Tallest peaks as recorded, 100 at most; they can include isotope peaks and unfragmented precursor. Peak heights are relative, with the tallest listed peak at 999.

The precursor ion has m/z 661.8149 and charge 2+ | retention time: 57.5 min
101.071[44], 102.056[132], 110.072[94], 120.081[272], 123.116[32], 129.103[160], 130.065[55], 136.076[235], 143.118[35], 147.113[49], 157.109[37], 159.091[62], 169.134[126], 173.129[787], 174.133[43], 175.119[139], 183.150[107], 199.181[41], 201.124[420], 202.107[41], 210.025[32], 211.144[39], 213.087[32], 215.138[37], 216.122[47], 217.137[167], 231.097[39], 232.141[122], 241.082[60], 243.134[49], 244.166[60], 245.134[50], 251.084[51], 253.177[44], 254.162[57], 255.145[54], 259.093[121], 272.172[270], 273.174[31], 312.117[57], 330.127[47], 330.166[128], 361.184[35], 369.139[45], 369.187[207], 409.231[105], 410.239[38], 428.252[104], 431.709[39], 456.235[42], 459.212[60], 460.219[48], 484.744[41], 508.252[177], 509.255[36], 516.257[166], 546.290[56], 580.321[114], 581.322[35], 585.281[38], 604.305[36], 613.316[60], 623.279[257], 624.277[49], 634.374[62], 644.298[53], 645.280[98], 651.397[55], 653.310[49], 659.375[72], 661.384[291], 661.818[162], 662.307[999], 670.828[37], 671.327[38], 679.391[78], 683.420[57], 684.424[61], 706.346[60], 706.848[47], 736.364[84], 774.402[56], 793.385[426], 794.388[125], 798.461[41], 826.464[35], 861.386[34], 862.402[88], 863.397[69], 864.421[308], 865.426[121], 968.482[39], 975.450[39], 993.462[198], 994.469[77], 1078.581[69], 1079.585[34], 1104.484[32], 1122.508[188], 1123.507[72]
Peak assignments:
immonium E: 102.06
immonium F: 120.08
y1-H2O: 157.11
a2: 173.13
a2+i: 174.13
y1: 175.12
b2: 201.12
int(LE-CO): 215.14
int(EE-CO): 231.10
y2: 232.14
int(EE-H2O): 241.08
int(LE): 243.13
int(EE): 259.09
int(EEA-H2O): 312.12
int(EEA): 330.13
b3: 330.17
y3: 361.18
b4: 459.21
y4: 508.25
y4+i: 509.26
y5: 623.28
y5+i: 624.28
p^2: 661.82
y6: 736.36
y7: 793.39
y7+i: 794.39
y8: 864.42
y8+i: 865.43
y9-H2O: 975.45
y9: 993.46
y9+i: 994.47
y10: 1122.51
y10+i: 1123.51
ID: SLEEAGIDFEGR (confidence 99%)
Mods: none
Chemical formula: C56H87N15O22
Calculated mass: 1321.6150 Da
Error: +0.2 ppm
Precursor neutral mass: 1321.615 Da

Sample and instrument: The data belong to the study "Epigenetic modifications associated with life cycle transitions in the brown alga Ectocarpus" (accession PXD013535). The specimen is from Ectocarpus siliculosus. Recorded for this sample: strain: Ec32; material: histones from isolated nuclei; extract: acid-extracted histones, SDS-PAGE gel band, protease digest. Digested with trypsin. MS/MS on Q Exactive HF-X, fragmentation by HCD.